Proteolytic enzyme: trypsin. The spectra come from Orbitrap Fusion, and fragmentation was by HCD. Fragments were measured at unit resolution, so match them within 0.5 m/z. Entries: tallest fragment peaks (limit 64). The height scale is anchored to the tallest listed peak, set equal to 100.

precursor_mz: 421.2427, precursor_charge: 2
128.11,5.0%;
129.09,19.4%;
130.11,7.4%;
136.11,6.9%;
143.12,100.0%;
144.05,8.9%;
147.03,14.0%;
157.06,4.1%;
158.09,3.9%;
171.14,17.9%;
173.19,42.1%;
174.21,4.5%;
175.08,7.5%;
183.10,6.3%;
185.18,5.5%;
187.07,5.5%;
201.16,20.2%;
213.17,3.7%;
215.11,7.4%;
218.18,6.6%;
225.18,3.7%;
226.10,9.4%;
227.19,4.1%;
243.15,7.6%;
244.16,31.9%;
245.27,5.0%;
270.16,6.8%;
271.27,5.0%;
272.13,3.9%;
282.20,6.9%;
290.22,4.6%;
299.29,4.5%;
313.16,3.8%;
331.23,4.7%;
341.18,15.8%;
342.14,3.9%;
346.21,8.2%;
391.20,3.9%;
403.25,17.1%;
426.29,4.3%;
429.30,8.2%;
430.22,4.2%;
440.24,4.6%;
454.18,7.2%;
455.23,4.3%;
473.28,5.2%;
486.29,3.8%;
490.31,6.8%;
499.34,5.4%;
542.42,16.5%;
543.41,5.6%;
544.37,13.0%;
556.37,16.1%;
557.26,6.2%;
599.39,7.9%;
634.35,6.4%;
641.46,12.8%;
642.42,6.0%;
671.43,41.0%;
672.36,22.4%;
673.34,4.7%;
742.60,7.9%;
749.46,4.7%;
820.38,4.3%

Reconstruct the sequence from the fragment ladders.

Precursor: m/z 421.2427; charge: 2+; neutral mass: 840.471 Da.

Stepping through the y ions from the C-terminus, beginning from water plus a proton (19.018):
y1 147.03: +128.01 = K/Q
y2 218.18: +71.15 = A
y3 331.23: +113.05 = L/I
y5 499.34: +168.11 = a gap, perhaps A + P
y6 556.37: +57.03 = G
y7 671.43: +115.06 = D
MH+ minus the last y ion: 170.05 = a gap, perhaps A + V, or G + L/I

b ladder (N-terminus first), start = proton (1.007):
b2 171.14: +170.13 = a gap, perhaps A + V, or G + L/I
b 440.24: +269.10 = a gap, perhaps L/I + R

Between the cleavages of b 440.24 and y 499.34, by the precursor mass: 97.09 = P
Between the cleavages of b 440.24 and y 331.23, by the precursor mass: 71.02 = A

So far the sequence reads {170.13}DGPALA(K/Q), with masses in place of the unread parts. L stands for leucine or isoleucine, which have the same mass.

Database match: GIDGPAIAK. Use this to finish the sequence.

Gap 170.13 -> GI (170.106)
The whole peptide comes to 840.471 Da, against 840.471 measured.

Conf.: 0.99
Assignments: {"129.09": "y1-H2O+", "143.12": "a2+", "147.03": "y1+", "171.14": "b2+", "201.16": "y2-NH3+", "218.18": "y2+", "331.23": "y3+", "440.24": "b5+", "499.34": "y5+", "556.37": "y6+", "557.26": "y6+ iso1", "671.43": "y7+", "672.36": "y7+ iso1"}